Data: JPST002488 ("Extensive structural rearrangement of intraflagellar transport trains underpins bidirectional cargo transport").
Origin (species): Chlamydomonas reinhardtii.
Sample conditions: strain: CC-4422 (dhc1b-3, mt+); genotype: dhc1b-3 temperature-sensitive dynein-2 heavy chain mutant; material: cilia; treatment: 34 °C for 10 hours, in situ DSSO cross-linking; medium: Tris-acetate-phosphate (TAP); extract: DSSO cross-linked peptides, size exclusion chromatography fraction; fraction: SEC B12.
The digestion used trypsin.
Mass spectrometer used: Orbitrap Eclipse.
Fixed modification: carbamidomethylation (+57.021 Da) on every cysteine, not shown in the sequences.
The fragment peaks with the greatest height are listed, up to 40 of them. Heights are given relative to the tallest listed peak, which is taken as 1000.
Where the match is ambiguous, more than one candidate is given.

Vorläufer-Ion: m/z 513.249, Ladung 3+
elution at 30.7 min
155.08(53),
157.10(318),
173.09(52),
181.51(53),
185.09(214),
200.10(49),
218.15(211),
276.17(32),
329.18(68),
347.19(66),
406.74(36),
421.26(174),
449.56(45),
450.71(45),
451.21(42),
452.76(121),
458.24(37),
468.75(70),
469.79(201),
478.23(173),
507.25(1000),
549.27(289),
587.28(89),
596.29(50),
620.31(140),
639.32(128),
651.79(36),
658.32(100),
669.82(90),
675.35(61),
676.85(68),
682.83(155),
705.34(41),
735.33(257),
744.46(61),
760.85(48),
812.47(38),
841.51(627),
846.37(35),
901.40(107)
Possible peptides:
  QAFKEAQDAAMEAK: 99%
Chemical formula: C65H104N18O23S | Bond coverage: 9 of 13 | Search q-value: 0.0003 | Source protein: Ubiquitin carboxyl-terminal hydrolase (CHLRE_17g726050v5, A0A2K3CQM1) | Precursor neutral mass: 1536.725 Da
What each peak is: 218.15 [y2], 347.19 [y3], 478.23 [y4], 549.27 [y5], 620.31 [y6], 735.33 [y7], 669.82 [y12^2], 705.34 [y13^2], 200.10 [b2], 675.35 [b6], 329.18 [y3-H2O], 846.37 [y8-NH3], 458.24 [b4-NH3], 587.28 [b5-NH3], 658.32 [b6-NH3], 901.40 [b8-NH3], 450.71 [b8-H2O^2], 451.21 [b8-NH3^2], 651.79 [b12-H2O^2], 507.25 [parent-H2O^3], 276.17 [internal FK]